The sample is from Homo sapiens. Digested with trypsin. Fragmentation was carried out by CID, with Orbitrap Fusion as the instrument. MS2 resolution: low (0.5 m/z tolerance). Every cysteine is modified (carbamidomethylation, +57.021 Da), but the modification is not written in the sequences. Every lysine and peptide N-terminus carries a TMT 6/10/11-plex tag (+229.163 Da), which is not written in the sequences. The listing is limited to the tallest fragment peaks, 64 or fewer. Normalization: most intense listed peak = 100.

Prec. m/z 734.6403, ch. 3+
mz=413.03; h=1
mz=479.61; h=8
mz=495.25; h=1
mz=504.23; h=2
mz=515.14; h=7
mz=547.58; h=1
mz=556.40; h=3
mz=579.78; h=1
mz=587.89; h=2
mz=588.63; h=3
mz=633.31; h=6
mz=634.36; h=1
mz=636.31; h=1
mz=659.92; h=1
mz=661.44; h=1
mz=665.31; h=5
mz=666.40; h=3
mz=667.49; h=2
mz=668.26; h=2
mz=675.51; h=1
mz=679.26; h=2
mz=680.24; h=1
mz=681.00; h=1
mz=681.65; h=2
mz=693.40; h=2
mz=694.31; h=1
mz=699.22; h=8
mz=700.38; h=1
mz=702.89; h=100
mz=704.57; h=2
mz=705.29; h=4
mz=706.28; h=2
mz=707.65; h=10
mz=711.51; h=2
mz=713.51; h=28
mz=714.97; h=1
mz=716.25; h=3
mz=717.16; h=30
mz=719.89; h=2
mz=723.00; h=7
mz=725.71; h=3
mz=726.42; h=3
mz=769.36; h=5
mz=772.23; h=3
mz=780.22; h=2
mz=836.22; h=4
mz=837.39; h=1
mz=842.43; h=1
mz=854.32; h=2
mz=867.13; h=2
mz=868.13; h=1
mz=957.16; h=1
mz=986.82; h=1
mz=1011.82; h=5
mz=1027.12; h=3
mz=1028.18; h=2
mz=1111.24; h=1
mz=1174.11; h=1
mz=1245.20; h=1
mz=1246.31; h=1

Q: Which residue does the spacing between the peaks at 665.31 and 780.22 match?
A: That is a gap of 114.91, so it matches aspartate (D) (residue mass 115.03).

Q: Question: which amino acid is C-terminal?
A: Arginine, R.

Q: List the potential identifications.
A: CTLTHDAM[Oxidation]CSDGLCCR 0.99

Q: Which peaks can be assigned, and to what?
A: b_6++ at 479.61, y_5 at 665.31, y_5 isotope at 666.40, b_10-H2O++ at 702.89, b_4 at 705.29, b_4 isotope at 706.28, b_11++ at 769.36, y_6 at 780.22, y_8 at 1027.12, y_8 isotope at 1028.18

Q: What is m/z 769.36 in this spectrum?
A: The signal at m/z 769.36 is annotated b_11++: the first 11 residues (CTLTHDAMCSD), charge 2+.